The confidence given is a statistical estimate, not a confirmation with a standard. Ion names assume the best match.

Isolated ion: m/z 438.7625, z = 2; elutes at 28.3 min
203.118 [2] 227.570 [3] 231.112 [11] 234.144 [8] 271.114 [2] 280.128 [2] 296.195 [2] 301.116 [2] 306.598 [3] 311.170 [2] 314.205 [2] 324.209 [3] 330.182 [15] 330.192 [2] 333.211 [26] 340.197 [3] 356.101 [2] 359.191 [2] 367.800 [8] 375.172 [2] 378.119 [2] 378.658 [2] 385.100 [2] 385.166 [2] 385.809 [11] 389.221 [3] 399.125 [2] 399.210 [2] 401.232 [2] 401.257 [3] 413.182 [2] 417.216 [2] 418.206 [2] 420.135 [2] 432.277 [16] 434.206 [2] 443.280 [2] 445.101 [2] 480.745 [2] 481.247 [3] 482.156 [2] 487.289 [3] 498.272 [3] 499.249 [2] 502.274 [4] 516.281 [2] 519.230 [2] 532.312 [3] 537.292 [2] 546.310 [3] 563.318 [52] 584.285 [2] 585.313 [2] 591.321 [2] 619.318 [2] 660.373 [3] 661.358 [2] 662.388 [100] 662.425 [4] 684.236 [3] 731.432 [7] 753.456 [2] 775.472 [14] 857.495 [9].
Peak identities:
y(6) 662.388
y(5) 563.318
y(3) 333.211
y(4) 432.277
internal-VMV 330.182
y(7) 775.472
y(2) 234.144
internal-MVVS 417.216
b(3) 314.205
b(3)-H2O 296.195
Best hit: TLVMVVSK
Confidence in the match: secure
Modifications: none
Mass error: -5.2 ppm
Bond coverage: 6 of 7
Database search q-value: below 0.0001
Organism: Caulobacter vibrioides

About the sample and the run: The sample derives from Caulobacter vibrioides NA1000. Experimental condition: strain: NA1000; medium: PYE. The peptides result from digestion with trypsin. Instrument for these spectra: timsTOF Pro.